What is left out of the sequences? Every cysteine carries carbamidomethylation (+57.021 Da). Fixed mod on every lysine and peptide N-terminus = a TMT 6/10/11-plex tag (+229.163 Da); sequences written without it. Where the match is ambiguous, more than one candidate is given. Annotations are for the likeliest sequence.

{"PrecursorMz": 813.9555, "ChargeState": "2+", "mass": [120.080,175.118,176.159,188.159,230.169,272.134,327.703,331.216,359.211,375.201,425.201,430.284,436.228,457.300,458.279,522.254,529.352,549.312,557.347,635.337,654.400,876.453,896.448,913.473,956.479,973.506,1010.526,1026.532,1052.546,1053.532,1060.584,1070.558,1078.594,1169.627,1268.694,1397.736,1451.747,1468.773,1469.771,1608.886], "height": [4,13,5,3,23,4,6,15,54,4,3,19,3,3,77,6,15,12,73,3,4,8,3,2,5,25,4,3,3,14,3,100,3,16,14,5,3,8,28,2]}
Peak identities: 175.12 is y1 +R, 436.23 is y3 +FN, 549.31 is y4 +I, 876.45 is y7 +PTE, 973.51 is y8 +P, 1070.56 is y9 +P, 1169.63 is y10 +V, 1268.69 is y11 +V, 359.21 is b1 +E, 458.28 is b2 +V, 557.35 is b3 +V, 654.40 is b4 +P, 1078.59 is b8, 272.13 is y2-17, 956.48 is y8-17, 1052.55 is y9-18, 1053.53 is y9-17, 1060.58 is b8-18, 331.22 is a1, 430.28 is a2, 529.35 is a3, 375.20 is int(IFN), 425.20 is int(PPTE), 522.25 is int(PPPTE), 635.34 is int(PPPTEI), 120.08 is F immonium, 230.17 is whole tag
Suggested sequence: EVVPPPTEIFNR (99%)
Modified residues: only the fixed ones | Formula: C72[13C]4H120N17[15N]O21 | Theoretical neutral mass: 1625.8980 Da | Precursor error: -1.0 ppm | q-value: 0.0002 | Observed mass: 1625.896 Da | Residues whose order the peaks leave open: P6-E8, F10-N11

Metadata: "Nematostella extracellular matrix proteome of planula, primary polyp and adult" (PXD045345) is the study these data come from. The sample was prepared from Nematostella vectensis. Recorded for this sample: material: decellularized mesoglea (extracellular matrix). The enzyme used for digestion was trypsin. What were the spectra measured on? Q Exactive.